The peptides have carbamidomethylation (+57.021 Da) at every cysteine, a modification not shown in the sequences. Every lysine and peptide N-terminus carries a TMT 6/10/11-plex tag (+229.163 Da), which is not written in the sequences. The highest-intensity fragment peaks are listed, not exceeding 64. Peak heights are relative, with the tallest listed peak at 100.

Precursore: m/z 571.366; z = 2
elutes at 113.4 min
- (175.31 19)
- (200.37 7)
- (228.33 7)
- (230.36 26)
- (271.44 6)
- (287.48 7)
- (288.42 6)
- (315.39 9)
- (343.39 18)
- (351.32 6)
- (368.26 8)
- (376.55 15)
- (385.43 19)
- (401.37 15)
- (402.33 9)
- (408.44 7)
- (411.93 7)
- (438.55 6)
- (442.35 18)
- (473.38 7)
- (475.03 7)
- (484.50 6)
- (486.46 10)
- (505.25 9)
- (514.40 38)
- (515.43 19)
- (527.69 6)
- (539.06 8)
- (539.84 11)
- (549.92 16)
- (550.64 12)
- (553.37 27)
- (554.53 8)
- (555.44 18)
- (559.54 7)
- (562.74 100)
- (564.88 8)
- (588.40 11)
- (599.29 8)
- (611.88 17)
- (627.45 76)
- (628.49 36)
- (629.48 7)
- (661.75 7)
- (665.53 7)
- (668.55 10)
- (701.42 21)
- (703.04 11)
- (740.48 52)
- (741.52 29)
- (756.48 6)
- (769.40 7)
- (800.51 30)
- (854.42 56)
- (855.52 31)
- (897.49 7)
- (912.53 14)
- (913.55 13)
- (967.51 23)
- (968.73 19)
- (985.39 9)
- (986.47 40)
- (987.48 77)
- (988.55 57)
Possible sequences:
1. GNLLINIR: almost certain, 99%
Share of listed intensity explained: 36%; Source protein: Insulin-like growth factor 1 receptor (IGF1R, P08069); Protein positions: 358-365; Neutral mass: 1140.717 Da; Residues whose order the peaks leave open: G1-N2
Identified fragments:
mz,ion
175.31,y1
401.37,b2
486.46,a3
514.40,b3
562.74,precursor-H2O^2
627.45,b4
628.49,y5
629.48,y5+i
740.48,b5
854.42,b6
967.51,b7

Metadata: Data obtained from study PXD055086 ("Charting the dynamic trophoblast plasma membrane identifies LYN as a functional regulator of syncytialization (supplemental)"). Material from Homo sapiens was analysed. Proximity-labelled cells lysed, methanol-precipitated, reduced/alkylated, biotinylated proteins enriched on streptavidin agarose, on-bead trypsin digestion, TMT10plex labelling, pooled, desalted; LC-MS/MS on Orbitrap Fusion Lumos. Sample details: extract: streptavidin enrichment of proximity-biotinylated plasma membrane proteins. Proteins were cut into peptides with trypsin. Instrument: Orbitrap Fusion Lumos, CID. Low-resolution MS/MS; allow 0.5 m/z on fragment masses.